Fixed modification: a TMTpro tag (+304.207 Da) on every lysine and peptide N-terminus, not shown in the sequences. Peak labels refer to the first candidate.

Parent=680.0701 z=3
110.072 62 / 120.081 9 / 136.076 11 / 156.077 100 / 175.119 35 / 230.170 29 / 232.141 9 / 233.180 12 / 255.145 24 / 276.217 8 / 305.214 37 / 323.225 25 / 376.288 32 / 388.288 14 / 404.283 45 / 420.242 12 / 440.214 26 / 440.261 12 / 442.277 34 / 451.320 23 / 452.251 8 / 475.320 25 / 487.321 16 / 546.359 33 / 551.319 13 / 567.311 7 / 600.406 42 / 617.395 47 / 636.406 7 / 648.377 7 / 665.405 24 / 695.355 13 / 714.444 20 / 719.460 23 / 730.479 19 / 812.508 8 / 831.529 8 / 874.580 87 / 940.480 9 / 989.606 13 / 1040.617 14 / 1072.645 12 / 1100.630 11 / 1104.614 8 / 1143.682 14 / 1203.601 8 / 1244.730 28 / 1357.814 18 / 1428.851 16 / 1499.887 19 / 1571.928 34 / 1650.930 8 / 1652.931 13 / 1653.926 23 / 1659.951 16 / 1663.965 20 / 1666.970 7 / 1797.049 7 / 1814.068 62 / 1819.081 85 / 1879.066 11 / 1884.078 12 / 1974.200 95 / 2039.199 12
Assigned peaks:
| m/z | ion |
|---|---|
| 175.119 | y1 +R |
| 232.141 | y2 +G |
| 442.277 | y4 +PL |
| 874.580 | y5 +K |
| 989.606 | y6 +D |
| 404.283 | b1 +V |
| 475.320 | b2 +A |
| 546.359 | b3 +A |
| 617.395 | b4 +A |
| 730.479 | b5 +L |
| 831.529 | b6 +T |
| 1072.645 | y7-CH4SO |
| 1143.682 | y8-CH4SO |
| 1244.730 | y9-CH4SO |
| 1357.814 | y10-CH4SO |
| 1428.851 | y11-CH4SO |
| 1499.887 | y12-CH4SO |
| 1100.630 | b9-CH4SO |
| 376.288 | a1 |
| 305.214 | intact tag |
Call: VAAALTAM[Oxidation]DKPLGR - 0.99
PTMs: oxidation on M8; Monoisotopic mass: 2037.1902 Da; Precursor error: -0.8 ppm; Share of listed intensity explained: 35%; Cleavages seen: 11 of 13; Source protein: Thymidine phosphorylase (TYMP, P19971); Position in protein: 266-279; Species: Homo sapiens; Precursor neutral mass: 2037.188 Da

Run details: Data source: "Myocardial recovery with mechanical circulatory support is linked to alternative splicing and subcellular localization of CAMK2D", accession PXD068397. Source species: Homo sapiens. Cleaved with trypsin. Instrument for these spectra: Q Exactive HF-X. Multiply charged fragments may be listed at their singly charged m/z, since the data were charge-deconvoluted.